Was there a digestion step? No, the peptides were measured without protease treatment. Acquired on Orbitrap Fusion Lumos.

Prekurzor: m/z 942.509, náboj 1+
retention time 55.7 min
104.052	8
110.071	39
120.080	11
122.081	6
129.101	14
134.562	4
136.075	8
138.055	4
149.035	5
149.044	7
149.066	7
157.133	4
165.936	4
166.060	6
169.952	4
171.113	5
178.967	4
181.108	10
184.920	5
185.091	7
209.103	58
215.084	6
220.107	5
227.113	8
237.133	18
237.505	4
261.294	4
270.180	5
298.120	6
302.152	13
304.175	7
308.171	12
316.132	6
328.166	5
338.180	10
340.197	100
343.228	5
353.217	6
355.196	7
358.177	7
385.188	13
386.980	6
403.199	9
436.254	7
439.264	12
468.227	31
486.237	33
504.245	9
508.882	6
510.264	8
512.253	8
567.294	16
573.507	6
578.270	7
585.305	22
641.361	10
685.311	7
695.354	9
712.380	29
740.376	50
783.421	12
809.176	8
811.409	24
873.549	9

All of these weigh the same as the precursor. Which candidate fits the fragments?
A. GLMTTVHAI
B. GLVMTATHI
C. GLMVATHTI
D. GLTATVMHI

A, namely GLMTTVHAI.

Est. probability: 99%
Marked peaks: y3+ 340.20 | y4+ 439.26 | y6+ 641.36 | b2+ 171.11 | b3+ 302.15 | b4+ 403.20 | b5+ 504.25 | b7+ 740.38 | b8+ 811.41 | b4-H2O+ 385.19 | b5-H2O+ 486.24 | b6-H2O+ 585.31 | a7+ 712.38 | int(HA-CO) 181.11 | int(HA) 209.10 | int(VH) 237.13 | int(VHA) 308.17 | int(TVH) 338.18 | M immonium 104.05 | H immonium 110.07